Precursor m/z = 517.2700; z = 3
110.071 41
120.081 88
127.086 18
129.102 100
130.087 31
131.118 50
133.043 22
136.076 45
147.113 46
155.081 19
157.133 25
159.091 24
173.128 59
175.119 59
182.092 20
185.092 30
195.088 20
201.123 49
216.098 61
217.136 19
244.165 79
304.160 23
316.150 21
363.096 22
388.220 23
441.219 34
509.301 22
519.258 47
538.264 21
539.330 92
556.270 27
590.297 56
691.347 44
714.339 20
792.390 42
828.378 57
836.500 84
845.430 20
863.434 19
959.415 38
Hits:
#1 SQTVSAIATTAMGSPK - 0.99
PTMs: none; Formula: C64H112N18O24S; Mass error: +4.1 ppm; From protein: Tenascin (TNC, P24821); Location: 1699-1714; Taxon: Homo sapiens; Precursor neutral mass: 1548.788 Da; Residues whose order the peaks leave open: S1-Q2, T3-I7, G13-S14
Matched peaks:
y1: 147.113
y2: 244.165
y4: 388.220
y5: 519.258
y6: 590.297
y7: 691.347
y8: 792.390
y9: 863.434
b2: 216.098
y1-18: 129.102
y1-17: 130.087
b6-18: 556.270

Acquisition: Source organism: Homo sapiens. Sample details: material: saphenous vein tissue; clinical group: normal saphenous vein; extract: 4 M guanidine hydrochloride extract. Proteins were subjected to digestion with trypsin. For these spectra the fragmentation method was HCD.